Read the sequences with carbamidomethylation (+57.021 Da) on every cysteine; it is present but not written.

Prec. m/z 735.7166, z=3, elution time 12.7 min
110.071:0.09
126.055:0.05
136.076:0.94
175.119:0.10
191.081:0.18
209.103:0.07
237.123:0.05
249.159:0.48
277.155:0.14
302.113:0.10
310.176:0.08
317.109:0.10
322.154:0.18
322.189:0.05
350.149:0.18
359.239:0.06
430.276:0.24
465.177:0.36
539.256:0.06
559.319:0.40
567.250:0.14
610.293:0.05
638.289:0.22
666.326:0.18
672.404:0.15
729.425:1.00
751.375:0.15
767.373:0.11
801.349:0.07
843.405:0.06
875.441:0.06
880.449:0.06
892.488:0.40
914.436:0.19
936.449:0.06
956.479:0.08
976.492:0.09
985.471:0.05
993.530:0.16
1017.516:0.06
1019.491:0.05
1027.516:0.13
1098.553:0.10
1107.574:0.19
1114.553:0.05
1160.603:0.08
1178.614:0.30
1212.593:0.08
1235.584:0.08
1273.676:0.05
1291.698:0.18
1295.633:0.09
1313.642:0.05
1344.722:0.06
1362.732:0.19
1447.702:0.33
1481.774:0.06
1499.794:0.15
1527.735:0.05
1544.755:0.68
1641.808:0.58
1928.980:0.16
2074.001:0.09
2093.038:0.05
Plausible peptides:
1) LYSNDIHAIANTYGIEAALR (confidence 0.99)
Elemental formula: C98H153N27O31 | Calculated mass: 2204.1226 Da | Precursor error: +2.4 ppm | Explained intensity: 60% | Backbone bonds with an ion: 14 of 19
Labelled peaks:
110.071:0.09 Imm-H
126.055:0.05 ?
136.076:0.94 Imm-Y
175.119:0.10 y1
191.081:0.18 ?
209.103:0.07 int. HA
237.123:0.05 ?
249.159:0.48 a2
277.155:0.14 b2
302.113:0.10 ?
310.176:0.08 ?
317.109:0.10 int. SND
322.154:0.18 ?
322.189:0.05 int. IHA
350.149:0.18 ?
359.239:0.06 y3
430.276:0.24 y4
465.177:0.36 ?
539.256:0.06 ?
559.319:0.40 y5
567.250:0.14 ?
610.293:0.05 ?
638.289:0.22 ?
666.326:0.18 ?
672.404:0.15 y6
729.425:1.00 y7
751.375:0.15 ?
767.373:0.11 b14++
801.349:0.07 ?
843.405:0.06 b7
875.441:0.06 ?
880.449:0.06 ?
892.488:0.40 y8
914.436:0.19 b8
936.449:0.06 ?
956.479:0.08 y18-NH3++
976.492:0.09 ?
985.471:0.05 ?
993.530:0.16 y9
1017.516:0.06 ?
1019.491:0.05 ?
1027.516:0.13 b9
1098.553:0.10 b10
1107.574:0.19 y10
1114.553:0.05 ?
1160.603:0.08 y11-H2O
1178.614:0.30 y11
1212.593:0.08 b11
1235.584:0.08 ?
1273.676:0.05 y12-H2O
1291.698:0.18 y12
1295.633:0.09 b12-H2O
1313.642:0.05 b12
1344.722:0.06 y13-H2O
1362.732:0.19 y13
1447.702:0.33 ?
1481.774:0.06 y14-H2O
1499.794:0.15 y14
1527.735:0.05 ?
1544.755:0.68 ?
1641.808:0.58 ?
1928.980:0.16 y18
2074.001:0.09 ?
2093.038:0.05 ?

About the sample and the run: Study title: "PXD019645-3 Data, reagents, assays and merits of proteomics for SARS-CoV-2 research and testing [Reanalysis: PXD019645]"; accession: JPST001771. The protease used was trypsin. The measurements were made on Orbitrap Fusion Lumos.